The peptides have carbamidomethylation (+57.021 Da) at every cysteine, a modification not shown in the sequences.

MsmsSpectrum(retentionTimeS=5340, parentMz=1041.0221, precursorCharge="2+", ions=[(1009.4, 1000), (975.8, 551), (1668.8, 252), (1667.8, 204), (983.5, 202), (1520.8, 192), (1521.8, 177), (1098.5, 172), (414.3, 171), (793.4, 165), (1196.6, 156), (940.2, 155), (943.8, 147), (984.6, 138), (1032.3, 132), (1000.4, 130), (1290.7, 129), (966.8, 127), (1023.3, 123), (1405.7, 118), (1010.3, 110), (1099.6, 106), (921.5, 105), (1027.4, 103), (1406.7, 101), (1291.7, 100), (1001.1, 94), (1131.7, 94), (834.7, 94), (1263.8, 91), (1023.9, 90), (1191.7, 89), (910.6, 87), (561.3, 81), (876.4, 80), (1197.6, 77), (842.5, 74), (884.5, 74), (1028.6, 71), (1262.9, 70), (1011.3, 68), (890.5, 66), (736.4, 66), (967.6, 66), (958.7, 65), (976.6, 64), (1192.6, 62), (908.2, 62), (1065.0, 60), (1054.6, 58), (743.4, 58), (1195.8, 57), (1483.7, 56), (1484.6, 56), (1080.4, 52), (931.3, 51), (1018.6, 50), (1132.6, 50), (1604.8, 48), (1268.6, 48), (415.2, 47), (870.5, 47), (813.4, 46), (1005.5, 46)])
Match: KVADALTNAVAHVDDM(ox)PNAL
Reliability: secure
Calculated monoisotopic mass: 2080.0259 Da
Intensity explained: 62%
Protein match: Hemoglobin subunit alpha (HBA1, P69905)
Position in protein: 62-81
Peptide ends: one end was not made by the enzyme
Stretches of unproven order: K1-L6, T7-N8, M16-N18
Annotation: [(561.3, "y5"), (890.5, "y8"), (1027.4, "y9"), (1098.5, "y10"), (1268.6, "y12"), (1483.7, "y14"), (813.4, "b8"), (884.5, "b9"), (983.5, "b10"), (1054.6, "b11"), (1191.7, "b12"), (1290.7, "b13"), (1405.7, "b14"), (1520.8, "b15"), (940.2, "b18 2+"), (975.8, "b19 2+"), (1009.4, "y9-H2O"), (1080.4, "y10-H2O"), (414.3, "y4 or b4"), (834.7, "y16 2+ or b16 2+"), (1667.8, "y16 or b16"), (1032.3, "parent-H2O 2+"), (984.6, "b10 M+1"), (1010.3, "y9-H2O M+1"), (1028.6, "y9 M+1"), (1099.6, "y10 M+1"), (1192.6, "b12 M+1"), (1291.7, "b13 M+1"), (1406.7, "b14 M+1"), (1484.6, "y14 M+1"), (1521.8, "b15 M+1")]

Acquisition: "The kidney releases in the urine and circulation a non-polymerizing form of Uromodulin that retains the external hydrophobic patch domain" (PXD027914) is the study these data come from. The sample was sourced from Homo sapiens. Experimental condition: method: Orbitrap Fusion Lumos, chymotrypsin digest, CID. For digestion, chymotrypsin was used. Fragmentation by CID. Expect fragment mass errors of up to 0.5 m/z.